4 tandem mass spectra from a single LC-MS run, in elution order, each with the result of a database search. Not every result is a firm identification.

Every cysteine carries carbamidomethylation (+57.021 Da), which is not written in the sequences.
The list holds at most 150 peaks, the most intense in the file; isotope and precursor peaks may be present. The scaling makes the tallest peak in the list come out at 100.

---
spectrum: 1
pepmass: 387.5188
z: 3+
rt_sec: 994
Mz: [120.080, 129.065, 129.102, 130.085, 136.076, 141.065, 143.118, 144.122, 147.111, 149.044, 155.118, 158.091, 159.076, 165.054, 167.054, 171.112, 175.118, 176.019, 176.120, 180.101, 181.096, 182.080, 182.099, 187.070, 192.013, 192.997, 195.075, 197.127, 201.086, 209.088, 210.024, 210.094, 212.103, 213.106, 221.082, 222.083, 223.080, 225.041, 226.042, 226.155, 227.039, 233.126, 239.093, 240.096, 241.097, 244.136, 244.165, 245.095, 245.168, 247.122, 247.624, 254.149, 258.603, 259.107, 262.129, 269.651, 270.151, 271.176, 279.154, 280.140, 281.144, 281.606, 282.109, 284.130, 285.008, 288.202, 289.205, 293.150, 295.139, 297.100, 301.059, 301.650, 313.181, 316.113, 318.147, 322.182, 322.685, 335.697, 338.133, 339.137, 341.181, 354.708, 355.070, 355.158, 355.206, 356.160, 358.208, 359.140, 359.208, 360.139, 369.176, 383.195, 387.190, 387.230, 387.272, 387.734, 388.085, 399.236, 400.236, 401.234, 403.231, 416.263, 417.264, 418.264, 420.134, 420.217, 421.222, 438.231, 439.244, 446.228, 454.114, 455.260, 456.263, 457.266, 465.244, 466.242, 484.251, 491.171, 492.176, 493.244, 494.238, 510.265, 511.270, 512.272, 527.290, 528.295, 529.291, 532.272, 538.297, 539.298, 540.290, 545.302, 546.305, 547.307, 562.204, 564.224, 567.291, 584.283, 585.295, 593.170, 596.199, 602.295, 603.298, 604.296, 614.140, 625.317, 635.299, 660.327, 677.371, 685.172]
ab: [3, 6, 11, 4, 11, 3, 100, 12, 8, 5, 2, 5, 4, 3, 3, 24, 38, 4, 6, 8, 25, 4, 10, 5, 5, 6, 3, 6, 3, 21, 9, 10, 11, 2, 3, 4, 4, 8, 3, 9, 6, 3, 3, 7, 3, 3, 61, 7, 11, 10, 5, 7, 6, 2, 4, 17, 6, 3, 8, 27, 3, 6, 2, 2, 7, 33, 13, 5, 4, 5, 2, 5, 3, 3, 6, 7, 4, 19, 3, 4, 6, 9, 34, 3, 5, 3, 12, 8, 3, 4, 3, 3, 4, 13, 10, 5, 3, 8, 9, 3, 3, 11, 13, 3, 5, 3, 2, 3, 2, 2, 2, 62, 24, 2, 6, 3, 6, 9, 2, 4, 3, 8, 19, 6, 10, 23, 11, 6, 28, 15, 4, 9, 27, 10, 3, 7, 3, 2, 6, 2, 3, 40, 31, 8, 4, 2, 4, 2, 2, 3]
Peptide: unassigned

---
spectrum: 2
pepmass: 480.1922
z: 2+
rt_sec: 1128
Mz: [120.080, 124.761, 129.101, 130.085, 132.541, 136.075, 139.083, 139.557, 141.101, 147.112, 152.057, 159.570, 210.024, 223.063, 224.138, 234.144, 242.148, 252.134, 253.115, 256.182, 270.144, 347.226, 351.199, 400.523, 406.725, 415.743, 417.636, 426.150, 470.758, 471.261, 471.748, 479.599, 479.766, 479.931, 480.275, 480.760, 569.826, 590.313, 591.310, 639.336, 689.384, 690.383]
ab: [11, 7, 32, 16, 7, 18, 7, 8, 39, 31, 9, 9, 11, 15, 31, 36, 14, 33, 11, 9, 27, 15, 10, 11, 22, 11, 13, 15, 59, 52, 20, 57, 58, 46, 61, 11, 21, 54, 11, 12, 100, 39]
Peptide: not identified

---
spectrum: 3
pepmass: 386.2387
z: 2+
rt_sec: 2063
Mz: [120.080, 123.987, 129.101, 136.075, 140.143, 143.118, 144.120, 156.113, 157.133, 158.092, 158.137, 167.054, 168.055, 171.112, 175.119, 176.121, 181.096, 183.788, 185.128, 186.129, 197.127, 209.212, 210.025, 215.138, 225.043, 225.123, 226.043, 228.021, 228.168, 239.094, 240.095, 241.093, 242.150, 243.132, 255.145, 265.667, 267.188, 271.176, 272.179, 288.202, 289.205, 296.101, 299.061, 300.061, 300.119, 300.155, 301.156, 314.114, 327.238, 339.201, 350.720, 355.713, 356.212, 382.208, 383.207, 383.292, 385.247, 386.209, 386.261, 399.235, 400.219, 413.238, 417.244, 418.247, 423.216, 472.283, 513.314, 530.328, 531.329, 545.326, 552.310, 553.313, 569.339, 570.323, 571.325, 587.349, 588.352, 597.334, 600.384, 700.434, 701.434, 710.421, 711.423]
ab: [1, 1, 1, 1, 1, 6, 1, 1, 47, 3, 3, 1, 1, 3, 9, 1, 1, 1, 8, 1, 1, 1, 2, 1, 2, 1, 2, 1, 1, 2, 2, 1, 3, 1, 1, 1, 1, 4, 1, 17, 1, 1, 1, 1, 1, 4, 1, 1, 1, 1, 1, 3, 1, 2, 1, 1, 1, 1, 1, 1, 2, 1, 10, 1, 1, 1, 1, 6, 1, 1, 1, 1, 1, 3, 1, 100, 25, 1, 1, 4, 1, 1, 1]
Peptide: ALGLELR (0.95)
Bonds covered: 6 of 6
What each peak is:
175.119,y1
288.202,y2
417.244,y3
530.328,y4
265.667,y4 2+
587.349,y5
700.434,y6
350.720,y6 2+
185.128,b2
242.150,b3
158.092,y1-NH3
271.176,y2-NH3
399.235,y3-H2O
400.219,y3-NH3
569.339,y5-H2O
570.323,y5-NH3
157.133,a2
143.118,int(LG-CO)
171.112,int(LG)
215.138,int(LE-CO)
225.123,int(LE-H2O)
243.132,int(LE)
300.155,int(GLE)
413.238,int(LGLE)
144.120,int(LG-CO) isotope
158.137,a2 isotope
176.121,y1 isotope
186.129,b2 isotope
272.179,y2-NH3 isotope
289.205,y2 isotope
301.156,int(GLE) isotope
418.247,y3 isotope
531.329,y4 isotope
571.325,y5-NH3 isotope
588.352,y5 isotope
701.434,y6 isotope

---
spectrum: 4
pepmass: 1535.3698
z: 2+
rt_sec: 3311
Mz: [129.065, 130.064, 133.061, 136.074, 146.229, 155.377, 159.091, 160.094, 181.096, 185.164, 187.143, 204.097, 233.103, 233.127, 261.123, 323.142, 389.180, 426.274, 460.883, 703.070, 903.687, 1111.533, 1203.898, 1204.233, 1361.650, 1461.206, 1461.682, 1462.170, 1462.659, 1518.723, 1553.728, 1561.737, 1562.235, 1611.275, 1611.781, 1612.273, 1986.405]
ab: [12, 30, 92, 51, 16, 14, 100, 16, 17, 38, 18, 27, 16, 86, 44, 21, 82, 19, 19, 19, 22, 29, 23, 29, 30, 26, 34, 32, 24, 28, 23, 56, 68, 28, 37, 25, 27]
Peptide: not identified

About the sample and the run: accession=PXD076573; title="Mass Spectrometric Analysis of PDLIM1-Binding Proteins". The sample was sourced from Homo sapiens. The study identifies proteins that interact with PDLIM1 in the HTR8/SVneo human trophoblast cell line. Lysates were immunoprecipitated with a PDLIM1 antibody or a species-matched control IgG, and the bound proteins were identified by LC-MS/MS. The proteins had been digested by trypsin. Spectra from LTQ Orbitrap Elite, fragmentation method HCD.